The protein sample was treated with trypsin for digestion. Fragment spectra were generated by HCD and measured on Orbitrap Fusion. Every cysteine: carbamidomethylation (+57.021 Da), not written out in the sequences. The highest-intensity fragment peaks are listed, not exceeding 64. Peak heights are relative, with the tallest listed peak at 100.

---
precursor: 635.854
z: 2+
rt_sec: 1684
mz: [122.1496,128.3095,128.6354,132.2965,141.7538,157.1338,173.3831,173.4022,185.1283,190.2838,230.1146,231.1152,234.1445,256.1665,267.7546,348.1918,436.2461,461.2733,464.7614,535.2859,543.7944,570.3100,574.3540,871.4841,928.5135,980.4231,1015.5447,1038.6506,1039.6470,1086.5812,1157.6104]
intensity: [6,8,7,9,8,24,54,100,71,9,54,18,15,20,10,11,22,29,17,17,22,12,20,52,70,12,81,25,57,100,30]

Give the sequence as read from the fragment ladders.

Since the precursor at m/z 635.854 has charge 2+, its neutral mass is 1269.693 Da.

y ladder as read from the C-terminus, with water plus a proton (19.018) as the base:
y2 234.1445: +215.1267 = a gap that could be K + S
y3 348.1918: +114.0473 = N
y4 461.2733: +113.0815 = L/I
y5 574.3540: +113.0807 = L/I
y(n) 871.4841: +297.1301 = a gap, not read here
y(n) 928.5135: +57.0294 = G
y(n) 1015.5447: +87.0312 = S
y(n) 1086.5812: +71.0365 = A
y(n) 1157.6104: +71.0292 = A
Remainder from the last y ion to MH+: 113.09 = L/I

Series: b; read from: N-terminus; start: a proton (1.007):
b2 185.1283: +184.1210 = a gap that could be A + L/I
b3 256.1665: +71.0382 = A

Result: LAASG[gap 297.1301]LLN[gap 215.1267], incomplete where a mass is shown. Any L could be I.

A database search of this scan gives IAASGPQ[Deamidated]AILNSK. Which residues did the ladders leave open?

Gap 297.1301 -> PQ[Deamidated]A (297.132)
Gap 215.1267 -> SK (215.127)
The peptide's calculated mass is 1269.693 Da.

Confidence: probable
Annotation: 1086.58 (y11), 1015.54 (y10), 185.13 (b2), 928.51 (y9), 230.11 (AAS internal), 871.48 (y8), 1157.61 (y12), 461.27 (y4), 157.13 (a2), 543.79 (y11++), 436.25 (y8++), 256.17 (b3), 574.35 (y5), 231.12 (AAS internal iso1), 535.29 (y11-NH3++), 464.76 (y9++), 234.14 (y2), 570.31 (y12-H2O++), 348.19 (y3)